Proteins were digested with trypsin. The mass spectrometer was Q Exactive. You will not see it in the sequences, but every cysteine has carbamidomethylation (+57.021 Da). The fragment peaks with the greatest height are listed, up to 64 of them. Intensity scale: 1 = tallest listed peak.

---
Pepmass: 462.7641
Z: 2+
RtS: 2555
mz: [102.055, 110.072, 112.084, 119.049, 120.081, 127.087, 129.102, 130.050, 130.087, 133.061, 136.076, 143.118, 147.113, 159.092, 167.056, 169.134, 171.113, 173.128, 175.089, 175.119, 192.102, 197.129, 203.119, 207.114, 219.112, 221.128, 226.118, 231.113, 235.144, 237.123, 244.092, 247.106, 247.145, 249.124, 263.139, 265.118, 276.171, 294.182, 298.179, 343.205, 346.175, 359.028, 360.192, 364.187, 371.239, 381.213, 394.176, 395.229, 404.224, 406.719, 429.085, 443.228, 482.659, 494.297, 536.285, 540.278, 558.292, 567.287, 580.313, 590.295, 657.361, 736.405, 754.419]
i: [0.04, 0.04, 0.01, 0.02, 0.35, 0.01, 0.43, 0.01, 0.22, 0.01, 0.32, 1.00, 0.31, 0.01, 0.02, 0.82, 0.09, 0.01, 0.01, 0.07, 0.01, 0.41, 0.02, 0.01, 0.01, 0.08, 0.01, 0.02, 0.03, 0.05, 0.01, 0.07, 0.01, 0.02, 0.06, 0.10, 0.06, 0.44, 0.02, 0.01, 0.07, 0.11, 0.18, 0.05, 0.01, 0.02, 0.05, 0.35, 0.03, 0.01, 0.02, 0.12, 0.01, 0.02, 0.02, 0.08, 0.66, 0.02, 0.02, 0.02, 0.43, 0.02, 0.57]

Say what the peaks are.
147.113  y1 +K
294.182  y2 +F
395.229  y3 +T
558.292  y4 +Y
657.361  y5 +V
754.419  y6 +P
171.113  b2 +GL
129.102  y1-H2O
130.087  y1-NH3
276.171  y2-H2O
540.278  y4-H2O
736.405  y6-H2O
143.118  a2
169.134  internal PV-CO
197.129  internal PV
221.128  internal TF-CO
231.113  internal TF-H2O
235.144  internal VY-CO
237.123  internal YT-CO
247.106  internal YT-H2O
249.124  internal TF
263.139  internal VY
265.118  internal YT
346.175  internal VYT-H2O
360.192  internal PVY
364.187  internal VYT
120.081  imm F
136.076  imm Y

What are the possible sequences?
GLPVYTFK
Match probability: 99%